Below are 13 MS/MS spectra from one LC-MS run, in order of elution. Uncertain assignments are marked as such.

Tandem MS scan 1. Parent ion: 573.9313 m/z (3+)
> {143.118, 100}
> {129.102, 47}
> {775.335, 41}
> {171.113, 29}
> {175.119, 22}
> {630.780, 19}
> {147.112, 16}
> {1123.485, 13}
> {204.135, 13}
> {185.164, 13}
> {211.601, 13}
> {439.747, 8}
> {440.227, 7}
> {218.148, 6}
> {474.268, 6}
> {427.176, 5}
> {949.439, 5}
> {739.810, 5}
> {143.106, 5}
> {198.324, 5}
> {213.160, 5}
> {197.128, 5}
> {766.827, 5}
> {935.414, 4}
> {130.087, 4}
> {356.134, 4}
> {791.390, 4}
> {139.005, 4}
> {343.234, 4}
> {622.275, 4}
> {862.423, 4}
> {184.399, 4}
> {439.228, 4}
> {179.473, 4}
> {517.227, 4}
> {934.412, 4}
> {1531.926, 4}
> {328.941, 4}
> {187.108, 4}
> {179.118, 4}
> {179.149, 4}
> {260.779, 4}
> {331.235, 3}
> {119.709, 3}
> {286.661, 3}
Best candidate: GIASMHC(+71.04)SANTDKEGK, 75%; else none of these, 25%
What each peak is: y1-H2O = 129.102, y1-NH3 = 130.087, a2 = 143.118, y1 = 147.112, b2 = 171.113, y2-NH3 = 187.108, y2 = 204.135, internal SMH = 356.134, internal ASMH = 427.176, y14 3+ = 517.227, y11-NH3 2+ = 622.275, y11 2+ = 630.780, y13 2+ = 739.810, y14-NH3 2+ = 766.827, y14 2+ = 775.335, y7 = 791.390, y8 = 862.423, y10 = 1123.485

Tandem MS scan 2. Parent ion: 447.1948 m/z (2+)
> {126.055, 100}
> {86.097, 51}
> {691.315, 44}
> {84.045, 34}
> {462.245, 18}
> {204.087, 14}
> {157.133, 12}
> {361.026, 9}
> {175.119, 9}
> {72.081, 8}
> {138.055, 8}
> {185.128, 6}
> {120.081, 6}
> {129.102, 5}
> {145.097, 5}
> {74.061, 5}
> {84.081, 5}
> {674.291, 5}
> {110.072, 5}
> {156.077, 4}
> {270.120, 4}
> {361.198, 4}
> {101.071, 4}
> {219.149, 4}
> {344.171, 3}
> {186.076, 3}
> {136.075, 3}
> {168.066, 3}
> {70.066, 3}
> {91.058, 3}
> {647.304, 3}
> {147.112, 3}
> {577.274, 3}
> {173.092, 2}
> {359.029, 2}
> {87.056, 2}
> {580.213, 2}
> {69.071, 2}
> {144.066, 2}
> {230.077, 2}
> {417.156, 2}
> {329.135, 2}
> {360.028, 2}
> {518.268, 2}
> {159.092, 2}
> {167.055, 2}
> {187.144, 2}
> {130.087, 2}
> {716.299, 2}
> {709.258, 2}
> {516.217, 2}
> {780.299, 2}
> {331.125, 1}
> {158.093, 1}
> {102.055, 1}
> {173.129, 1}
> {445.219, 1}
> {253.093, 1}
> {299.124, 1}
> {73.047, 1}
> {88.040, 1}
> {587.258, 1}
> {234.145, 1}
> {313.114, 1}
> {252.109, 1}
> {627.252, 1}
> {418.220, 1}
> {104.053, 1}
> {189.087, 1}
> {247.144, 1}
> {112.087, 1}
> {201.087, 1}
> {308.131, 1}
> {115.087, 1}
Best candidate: IAEYM(+15.99)NH, 90%
Molecular formula: C38H56N10O13S | Explained intensity: 30%
What each peak is: imm. E-H2O = 84.045, imm. L/I = 86.097, imm. N = 87.056, imm. E = 102.055, imm. M = 104.053, imm. H = 110.072, imm. Y = 136.075, y1 = 156.077, a2 = 157.133, b2 = 185.128, y2-H2O = 252.109, y2-NH3 = 253.093, y2 = 270.120, y3 = 417.156, y4-CH4SO = 516.217, y4 = 580.213, y5 = 709.258, y6-CH4SO = 716.299, y6 = 780.299

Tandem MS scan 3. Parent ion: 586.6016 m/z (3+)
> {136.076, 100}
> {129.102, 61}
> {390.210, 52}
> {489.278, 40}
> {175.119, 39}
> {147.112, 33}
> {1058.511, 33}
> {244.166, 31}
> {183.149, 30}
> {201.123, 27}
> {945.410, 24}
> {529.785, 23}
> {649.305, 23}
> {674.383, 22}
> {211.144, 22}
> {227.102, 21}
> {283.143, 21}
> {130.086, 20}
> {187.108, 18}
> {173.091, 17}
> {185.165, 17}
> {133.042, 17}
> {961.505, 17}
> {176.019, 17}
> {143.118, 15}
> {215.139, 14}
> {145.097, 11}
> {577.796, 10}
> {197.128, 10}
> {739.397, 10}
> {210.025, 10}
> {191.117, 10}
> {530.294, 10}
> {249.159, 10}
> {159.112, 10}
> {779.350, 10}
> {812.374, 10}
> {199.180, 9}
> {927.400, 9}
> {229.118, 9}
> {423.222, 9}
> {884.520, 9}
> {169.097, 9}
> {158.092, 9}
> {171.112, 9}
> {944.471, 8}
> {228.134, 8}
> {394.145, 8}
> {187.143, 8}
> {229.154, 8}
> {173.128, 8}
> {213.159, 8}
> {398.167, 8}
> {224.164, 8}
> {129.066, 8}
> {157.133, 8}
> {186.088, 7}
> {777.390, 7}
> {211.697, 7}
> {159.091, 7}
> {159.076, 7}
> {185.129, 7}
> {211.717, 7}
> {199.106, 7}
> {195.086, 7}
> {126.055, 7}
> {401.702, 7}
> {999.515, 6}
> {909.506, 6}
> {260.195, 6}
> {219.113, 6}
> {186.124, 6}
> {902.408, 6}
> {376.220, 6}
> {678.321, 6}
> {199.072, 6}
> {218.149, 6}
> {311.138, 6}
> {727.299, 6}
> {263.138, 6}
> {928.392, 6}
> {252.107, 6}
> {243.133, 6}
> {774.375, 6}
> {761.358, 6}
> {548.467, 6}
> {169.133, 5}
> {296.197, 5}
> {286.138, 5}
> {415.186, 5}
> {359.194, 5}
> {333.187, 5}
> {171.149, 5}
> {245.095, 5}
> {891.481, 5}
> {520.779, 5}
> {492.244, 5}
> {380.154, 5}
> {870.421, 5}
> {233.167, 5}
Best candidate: AFFHNNVDYC(+57.02)VGTGR picked at isotope +1, 98%
Molecular formula: C77H109N23O23S | Explained intensity: 27%
What each peak is: imm. C(cam) = 133.042, imm. Y = 136.076, y1-NH3 = 158.092, y1 = 175.119, a2 = 191.117, b2 = 219.113, y3 = 333.187, y4 = 390.210, y5 = 489.278, y6 = 649.305, y7 = 812.374, y8 = 927.400, b8-NH3 = 928.392, b8 = 945.410

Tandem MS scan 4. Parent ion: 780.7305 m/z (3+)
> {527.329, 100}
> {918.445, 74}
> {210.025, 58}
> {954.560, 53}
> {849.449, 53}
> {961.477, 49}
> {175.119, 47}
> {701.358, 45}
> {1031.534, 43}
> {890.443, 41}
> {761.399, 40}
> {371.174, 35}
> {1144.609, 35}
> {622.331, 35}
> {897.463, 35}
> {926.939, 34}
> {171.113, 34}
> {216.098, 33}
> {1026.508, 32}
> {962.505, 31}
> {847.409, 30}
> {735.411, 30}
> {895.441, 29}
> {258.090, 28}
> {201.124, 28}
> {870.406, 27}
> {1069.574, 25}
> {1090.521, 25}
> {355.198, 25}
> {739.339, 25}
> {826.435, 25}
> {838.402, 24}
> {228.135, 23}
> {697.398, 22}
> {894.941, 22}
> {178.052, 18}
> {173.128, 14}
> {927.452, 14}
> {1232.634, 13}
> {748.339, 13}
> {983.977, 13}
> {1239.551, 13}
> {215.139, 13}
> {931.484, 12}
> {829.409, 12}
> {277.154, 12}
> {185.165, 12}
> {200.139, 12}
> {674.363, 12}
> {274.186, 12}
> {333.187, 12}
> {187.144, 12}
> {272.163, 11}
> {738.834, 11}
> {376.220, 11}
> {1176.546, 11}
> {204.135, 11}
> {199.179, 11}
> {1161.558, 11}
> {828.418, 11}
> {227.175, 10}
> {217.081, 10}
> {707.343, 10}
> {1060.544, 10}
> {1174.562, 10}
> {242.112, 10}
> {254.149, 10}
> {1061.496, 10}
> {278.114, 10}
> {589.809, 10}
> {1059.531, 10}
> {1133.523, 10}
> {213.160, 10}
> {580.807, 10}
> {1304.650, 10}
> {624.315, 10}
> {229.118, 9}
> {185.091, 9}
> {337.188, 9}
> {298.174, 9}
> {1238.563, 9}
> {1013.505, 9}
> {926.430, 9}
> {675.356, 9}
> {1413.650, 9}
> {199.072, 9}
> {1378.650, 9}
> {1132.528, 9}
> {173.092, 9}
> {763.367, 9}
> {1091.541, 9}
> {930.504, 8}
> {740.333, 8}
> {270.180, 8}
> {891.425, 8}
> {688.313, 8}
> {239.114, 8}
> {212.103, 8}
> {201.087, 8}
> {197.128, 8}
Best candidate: VSHANILNIDTAEAESM(+15.99)PGVVR picked at isotope +1, 99%
Molecular formula: C98H163N29O35S | Explained intensity: 28%
What each peak is: y1 = 175.119, internal PGV = 254.149, y2 = 274.186, y5 = 527.329, b11-H2O 2+ = 580.807, b11 2+ = 589.809, b6 = 622.331, y6 = 674.363, y7-CH4SO = 697.398, b7 = 735.411, y7 = 761.399, b8 = 849.449, y8 = 890.443, y9 = 961.477, b19 2+ = 983.977, b10-NH3 = 1060.544, y10 = 1090.521, y11 = 1161.558, b12-NH3 = 1232.634

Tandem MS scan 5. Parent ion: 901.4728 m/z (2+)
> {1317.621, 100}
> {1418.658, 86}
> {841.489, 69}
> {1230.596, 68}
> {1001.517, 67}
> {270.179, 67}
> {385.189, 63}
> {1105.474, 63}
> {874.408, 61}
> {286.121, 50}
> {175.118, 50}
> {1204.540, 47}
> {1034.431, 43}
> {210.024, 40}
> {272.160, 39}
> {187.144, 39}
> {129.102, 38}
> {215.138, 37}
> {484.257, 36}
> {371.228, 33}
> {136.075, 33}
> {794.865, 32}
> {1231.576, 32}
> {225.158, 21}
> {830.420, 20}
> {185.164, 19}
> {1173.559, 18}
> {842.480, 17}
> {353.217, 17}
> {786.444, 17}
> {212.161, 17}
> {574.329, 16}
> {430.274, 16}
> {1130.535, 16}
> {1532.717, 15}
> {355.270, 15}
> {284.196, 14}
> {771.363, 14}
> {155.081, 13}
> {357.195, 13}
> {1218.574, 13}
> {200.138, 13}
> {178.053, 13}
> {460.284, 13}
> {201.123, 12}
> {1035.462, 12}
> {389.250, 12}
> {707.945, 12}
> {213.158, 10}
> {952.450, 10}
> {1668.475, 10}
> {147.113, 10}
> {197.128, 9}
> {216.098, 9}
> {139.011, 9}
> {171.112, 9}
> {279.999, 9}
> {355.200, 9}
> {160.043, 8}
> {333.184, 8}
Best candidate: VGILTSGGDC(+57.02)PGLNATIR picked at isotope +1, 99%
Molecular formula: C75H129N23O26S | Explained intensity: 37%
What each peak is: a2 = 129.102, y1 = 175.118, b3 = 270.179, internal GIL = 284.196, y3 = 389.250, y4 = 460.284, y5 = 574.329, y8 = 841.489, y9 = 1001.517, y11 = 1173.559, y12 = 1230.596, y13 = 1317.621, y14 = 1418.658

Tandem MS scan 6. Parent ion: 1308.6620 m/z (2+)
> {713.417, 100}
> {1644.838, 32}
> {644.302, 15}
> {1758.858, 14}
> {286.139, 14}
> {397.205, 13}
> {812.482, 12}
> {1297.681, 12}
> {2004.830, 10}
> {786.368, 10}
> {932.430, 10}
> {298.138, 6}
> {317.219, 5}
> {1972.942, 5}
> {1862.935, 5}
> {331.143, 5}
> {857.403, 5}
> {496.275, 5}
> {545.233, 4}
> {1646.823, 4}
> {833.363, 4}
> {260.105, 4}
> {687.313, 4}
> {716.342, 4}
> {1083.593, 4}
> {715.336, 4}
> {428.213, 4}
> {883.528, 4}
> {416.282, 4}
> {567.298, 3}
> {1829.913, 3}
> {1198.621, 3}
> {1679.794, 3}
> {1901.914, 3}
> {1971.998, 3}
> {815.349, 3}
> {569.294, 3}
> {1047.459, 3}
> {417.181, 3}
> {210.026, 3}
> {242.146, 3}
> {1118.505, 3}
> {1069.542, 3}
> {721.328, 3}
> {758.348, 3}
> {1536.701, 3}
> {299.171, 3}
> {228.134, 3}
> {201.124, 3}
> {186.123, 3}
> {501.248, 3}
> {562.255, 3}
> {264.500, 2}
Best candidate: DVAMQVAAANPSYVDEAAVPAEVVAK picked at isotope +1, 99%
Molecular formula: C114H183N29O39S | Explained intensity: 76%
What each peak is: y2-NH3 = 201.124, internal QV = 228.134, internal VAA = 242.146, internal MQ = 260.105, b3 = 286.139, internal PAE = 298.138, internal QVA = 299.171, y3 = 317.219, internal AMQ = 331.143, internal VPAE = 397.205, y4 = 416.282, b4 = 417.181, internal PAEVV = 496.275, b5 = 545.233, b6 = 644.302, y7 = 713.417, b7 = 715.336, b7 isotope = 716.342, b8 = 786.368, y8 = 812.482, b9 = 857.403, y9 = 883.528, y11 = 1083.593, y12 = 1198.621, y13 = 1297.681, y16 = 1644.838, y17 = 1758.858, y18 = 1829.913, y20 = 1971.998

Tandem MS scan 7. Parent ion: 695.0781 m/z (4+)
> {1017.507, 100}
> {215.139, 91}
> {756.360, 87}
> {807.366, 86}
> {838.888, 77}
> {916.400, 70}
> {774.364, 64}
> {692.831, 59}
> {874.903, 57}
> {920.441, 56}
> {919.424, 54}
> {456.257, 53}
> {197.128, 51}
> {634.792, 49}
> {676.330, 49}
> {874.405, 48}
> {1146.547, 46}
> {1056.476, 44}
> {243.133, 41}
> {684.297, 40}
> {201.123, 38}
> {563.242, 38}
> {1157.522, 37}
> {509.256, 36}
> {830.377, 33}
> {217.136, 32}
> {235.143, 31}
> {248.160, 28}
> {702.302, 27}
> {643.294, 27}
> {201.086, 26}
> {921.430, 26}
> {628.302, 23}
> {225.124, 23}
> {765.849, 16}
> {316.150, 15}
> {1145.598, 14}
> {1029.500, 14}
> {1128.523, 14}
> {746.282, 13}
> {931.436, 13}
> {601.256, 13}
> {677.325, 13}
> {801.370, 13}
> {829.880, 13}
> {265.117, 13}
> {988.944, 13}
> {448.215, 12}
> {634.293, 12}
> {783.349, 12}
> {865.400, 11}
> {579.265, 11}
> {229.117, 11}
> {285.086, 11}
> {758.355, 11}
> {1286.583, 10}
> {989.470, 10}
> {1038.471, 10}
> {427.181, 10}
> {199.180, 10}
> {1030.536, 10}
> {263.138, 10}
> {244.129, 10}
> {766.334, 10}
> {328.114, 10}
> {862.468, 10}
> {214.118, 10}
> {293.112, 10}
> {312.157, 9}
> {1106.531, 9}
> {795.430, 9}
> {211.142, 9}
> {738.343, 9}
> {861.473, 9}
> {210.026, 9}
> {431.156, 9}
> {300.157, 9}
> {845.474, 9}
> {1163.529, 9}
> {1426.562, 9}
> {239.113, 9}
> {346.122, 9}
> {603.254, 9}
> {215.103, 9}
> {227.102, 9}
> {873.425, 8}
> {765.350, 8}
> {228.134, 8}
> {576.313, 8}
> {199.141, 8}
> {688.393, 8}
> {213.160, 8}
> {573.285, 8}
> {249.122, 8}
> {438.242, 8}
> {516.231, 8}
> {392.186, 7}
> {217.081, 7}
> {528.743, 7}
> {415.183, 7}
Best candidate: VAWDETVDLAEYVQTHYGAGDAHTK picked at isotope +1, 65%; else VAWN(+0.98)ETVDLAEYVQTHYGAGDAHTK picked at isotope +1, 25%
What each peak is, taking the likeliest candidate: internal AE = 201.086, internal TV = 201.123, internal VD = 215.103, internal VQ = 228.134, internal DL = 229.117, internal YV-CO = 235.143, internal TH = 239.113, y2 = 248.160, internal YV = 263.138, internal EY-CO = 265.117, internal EY = 293.112, internal DLA = 300.157, internal TVD = 316.150, internal DET-H2O = 328.114, internal DET = 346.122, internal WDE = 431.156, y4-H2O = 438.242, y4 = 456.257, y10 2+ = 528.743, y11 2+ = 579.265, b5 = 601.256, y6 = 628.302, y12-H2O 2+ = 634.293, y12-NH3 2+ = 634.792, y12 2+ = 643.294, b6-H2O = 684.297, y13 2+ = 692.831, b6 = 702.302, y8-H2O = 738.343, y8 = 756.360, y14-H2O 2+ = 765.350, y14-NH3 2+ = 765.849, y14 2+ = 774.364, b7-H2O = 783.349, b7 = 801.370, y22 3+ = 807.366, y15-H2O 2+ = 829.880, y15-NH3 2+ = 830.377, y15 2+ = 838.888, y16-H2O 2+ = 865.400, y16 2+ = 874.405, y16 2+ isotope = 874.903, b8 = 916.400, y9 = 919.424, b16-H2O 2+ = 920.441, b9 = 1029.500, y10-H2O = 1038.471, y10 = 1056.476, y11 = 1157.522

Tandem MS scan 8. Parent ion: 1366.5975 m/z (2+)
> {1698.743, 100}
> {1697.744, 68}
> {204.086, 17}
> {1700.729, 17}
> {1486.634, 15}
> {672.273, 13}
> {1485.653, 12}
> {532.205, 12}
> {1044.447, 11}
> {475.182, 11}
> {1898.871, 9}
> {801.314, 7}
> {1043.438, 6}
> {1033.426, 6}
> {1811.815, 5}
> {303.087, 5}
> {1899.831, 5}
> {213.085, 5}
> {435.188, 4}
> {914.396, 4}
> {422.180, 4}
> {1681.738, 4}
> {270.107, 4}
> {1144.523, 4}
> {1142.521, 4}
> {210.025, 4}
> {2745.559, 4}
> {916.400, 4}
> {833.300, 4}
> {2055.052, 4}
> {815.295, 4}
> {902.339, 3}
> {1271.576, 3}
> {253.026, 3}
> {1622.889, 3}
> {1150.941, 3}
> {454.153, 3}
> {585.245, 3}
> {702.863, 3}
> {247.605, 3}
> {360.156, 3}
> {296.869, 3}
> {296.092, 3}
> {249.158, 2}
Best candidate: GPDFDWDSIPDSQQVEIESYC(+57.02)SR picked at isotope +2, 95%
Molecular formula: C117H168N30O44S | Explained intensity: 68%
What each peak is: b3 = 270.107, internal PDF = 360.156, y3 = 422.180, internal PDFD = 475.182, b5 = 532.205, y4 = 585.245, y5 = 672.273, y6 = 801.314, b7-H2O = 815.295, b7 = 833.300, b8-H2O = 902.339, y7 = 914.396, b9 = 1033.426, y8 = 1043.438, y8 isotope = 1044.447, y9 = 1142.521, y12 = 1485.653, y14 = 1697.744, y14 isotope = 1698.743

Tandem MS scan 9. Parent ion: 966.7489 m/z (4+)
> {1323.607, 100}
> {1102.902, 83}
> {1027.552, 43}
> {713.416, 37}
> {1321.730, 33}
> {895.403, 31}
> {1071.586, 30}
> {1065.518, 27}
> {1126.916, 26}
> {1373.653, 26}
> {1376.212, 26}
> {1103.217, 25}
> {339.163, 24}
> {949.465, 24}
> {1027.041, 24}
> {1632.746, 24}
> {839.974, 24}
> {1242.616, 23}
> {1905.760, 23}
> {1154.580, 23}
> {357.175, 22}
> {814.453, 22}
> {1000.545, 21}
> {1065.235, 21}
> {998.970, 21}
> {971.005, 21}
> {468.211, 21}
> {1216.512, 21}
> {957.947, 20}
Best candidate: ELNEALANEKPNC(+57.02)DVIIC(+57.02)TPFIHLASVTPLVDAAK picked at isotope +1, 70%; else ELNEALAN(+0.98)EKPNC(+57.02)DVIIC(+57.02)TPFIHLASVTPLVDAAK, 10%; else ELNEALANEKPN(+0.98)C(+57.02)DVIIC(+57.02)TPFIHLASVTPLVDAAK, 5%
What each peak is, taking the likeliest candidate: b3-H2O = 339.163, b3 = 357.175, b4-H2O = 468.211, y7 = 713.416, y8 = 814.453, y16 2+ = 839.974, y10 = 1000.545, y19 2+ = 1027.041, y29 3+ = 1065.235, y11 = 1071.586, y30 3+ = 1102.902, y13 = 1321.730, y25 2+ = 1376.212

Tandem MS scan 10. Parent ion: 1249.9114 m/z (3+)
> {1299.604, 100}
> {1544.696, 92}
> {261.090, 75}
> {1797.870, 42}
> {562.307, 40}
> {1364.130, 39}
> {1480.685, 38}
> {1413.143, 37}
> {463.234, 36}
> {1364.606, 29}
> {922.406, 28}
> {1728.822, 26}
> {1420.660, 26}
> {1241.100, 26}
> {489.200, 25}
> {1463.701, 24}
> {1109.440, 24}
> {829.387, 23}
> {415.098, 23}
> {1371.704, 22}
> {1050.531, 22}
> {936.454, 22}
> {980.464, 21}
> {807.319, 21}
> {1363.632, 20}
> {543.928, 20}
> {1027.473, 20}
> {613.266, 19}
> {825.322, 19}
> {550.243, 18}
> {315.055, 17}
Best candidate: MELDGYNVVEGAYTSIYNHQGNN(+0.98)QLC(+57.02)TIVAMNK, 35%; else MELDGYNVVEGAYTSIYNHQGN(+0.98)NQLC(+57.02)TIVAMNK, 25%; else MELDGYNVVEGAYTSIYNHQGNNQ(+0.98)LC(+57.02)TIVAMNK, 10%; else none of these, 30%
What each peak is, taking the likeliest candidate: b2 = 261.090, y4 = 463.234, b4 = 489.200, y5 = 562.307, b8 = 922.406, y8 = 936.454, y23 2+ = 1299.604, y24 2+ = 1364.130, y13 = 1463.701, y15 = 1728.822

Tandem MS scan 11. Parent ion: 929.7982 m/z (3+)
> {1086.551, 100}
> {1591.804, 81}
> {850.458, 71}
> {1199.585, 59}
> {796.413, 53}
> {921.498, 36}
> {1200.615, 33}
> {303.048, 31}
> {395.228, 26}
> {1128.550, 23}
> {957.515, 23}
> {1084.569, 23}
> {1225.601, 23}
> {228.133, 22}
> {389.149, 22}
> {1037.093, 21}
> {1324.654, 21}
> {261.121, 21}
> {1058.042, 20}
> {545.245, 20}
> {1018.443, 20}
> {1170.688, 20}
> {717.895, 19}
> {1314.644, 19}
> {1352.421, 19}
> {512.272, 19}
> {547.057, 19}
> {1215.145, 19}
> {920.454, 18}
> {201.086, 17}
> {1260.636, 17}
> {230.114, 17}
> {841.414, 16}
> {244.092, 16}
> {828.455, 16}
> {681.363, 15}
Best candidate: VSGIRPAFEELDC(+57.02)LDYAGLDAVFTK picked at isotope +1, 90%
Molecular formula: C125H192N30O40S | Explained intensity: 41%
What each peak is: internal LDC(+57.02) = 389.149, y3 = 395.228, b8 = 828.455, y8 = 850.458, y9 = 921.498, b9 = 957.515, y10 = 1084.569, b10 = 1086.551, y20-H2O 2+ = 1128.550, y11 = 1199.585, b12 = 1314.644

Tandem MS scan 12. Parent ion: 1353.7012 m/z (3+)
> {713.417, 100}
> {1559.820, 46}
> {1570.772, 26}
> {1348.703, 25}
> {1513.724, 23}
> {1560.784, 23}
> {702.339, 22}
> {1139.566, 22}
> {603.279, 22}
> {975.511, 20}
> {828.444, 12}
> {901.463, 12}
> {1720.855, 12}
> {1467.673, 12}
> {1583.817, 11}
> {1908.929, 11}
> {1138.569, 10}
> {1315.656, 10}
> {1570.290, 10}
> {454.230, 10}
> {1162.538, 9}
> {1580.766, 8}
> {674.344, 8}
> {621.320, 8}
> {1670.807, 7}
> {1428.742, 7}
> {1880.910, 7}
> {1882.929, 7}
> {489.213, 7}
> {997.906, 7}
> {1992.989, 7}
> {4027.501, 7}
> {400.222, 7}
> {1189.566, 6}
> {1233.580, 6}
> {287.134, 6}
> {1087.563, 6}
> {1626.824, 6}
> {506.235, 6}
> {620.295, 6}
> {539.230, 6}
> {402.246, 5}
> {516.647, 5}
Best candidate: LANTGYVSILPVDQGIEHSAGASFAPNPLYFDPENIIK picked at isotope +1, 90%
Molecular formula: C186H281N45O57 | Explained intensity: 63%
What each peak is: internal ANT = 287.134, b4 = 400.222, internal PENI = 454.230, b6-NH3 = 603.279, b6 = 620.295, b7-NH3 = 702.339, y6 = 713.417, y7 = 828.444, b9-H2O = 901.463, y8 = 975.511, y9 = 1138.569, y9 isotope = 1139.566, y37 3+ = 1315.656, y11 = 1348.703, y28 2+ = 1513.724, y13 = 1559.820, y29 2+ = 1570.290, y30 2+ = 1626.824, y18 = 1992.989

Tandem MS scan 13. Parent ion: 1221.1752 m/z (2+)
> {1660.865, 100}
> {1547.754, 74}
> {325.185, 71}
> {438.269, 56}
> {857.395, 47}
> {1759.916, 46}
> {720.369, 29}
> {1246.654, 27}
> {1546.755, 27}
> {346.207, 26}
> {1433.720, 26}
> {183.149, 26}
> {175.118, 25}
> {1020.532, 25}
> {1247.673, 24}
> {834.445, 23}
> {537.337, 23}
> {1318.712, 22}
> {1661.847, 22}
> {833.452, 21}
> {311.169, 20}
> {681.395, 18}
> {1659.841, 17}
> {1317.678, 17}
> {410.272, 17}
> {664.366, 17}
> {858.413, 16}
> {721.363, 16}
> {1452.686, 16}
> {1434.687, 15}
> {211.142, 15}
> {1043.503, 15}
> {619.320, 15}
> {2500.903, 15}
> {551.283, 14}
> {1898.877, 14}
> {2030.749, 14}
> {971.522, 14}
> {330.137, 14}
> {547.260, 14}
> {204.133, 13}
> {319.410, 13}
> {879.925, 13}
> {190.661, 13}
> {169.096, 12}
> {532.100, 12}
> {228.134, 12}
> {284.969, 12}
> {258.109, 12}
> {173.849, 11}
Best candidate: SGVPLNLVIN(+0.98)DAGGLSVLTSWAAGK picked at isotope +1, 90%
Molecular formula: C109H178N28O35 | Explained intensity: 46%
What each peak is: y2 = 204.133, internal GGL = 228.134, internal PLN = 325.185, y4 = 346.207, internal PLNL = 438.269, internal PLNLV = 537.337, b6-NH3 = 551.283, y6 = 619.320, b7-NH3 = 664.366, b7 = 681.395, y7 = 720.369, y8 = 833.452, y16 = 1547.754, y17 = 1660.865, y18 = 1759.916

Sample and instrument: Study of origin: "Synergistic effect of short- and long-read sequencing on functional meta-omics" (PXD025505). The study compares short-read, long-read and hybrid metagenomic assemblies for gene and protein prediction. For one human fecal sample from a healthy volunteer, metatranscriptomic and metaproteomic data were used to check the metagenome-based protein predictions. The single metaproteomic run is searched against the predicted protein databases. Recorded for this sample: organism: human gut metagenome; material: feces; clinical group: healthy; extract: protein fraction from sequential DNA/RNA/protein extraction, in-gel tryptic digest. Proteolytic enzyme: trypsin. Tandem mass spectra were obtained on Q Exactive HF.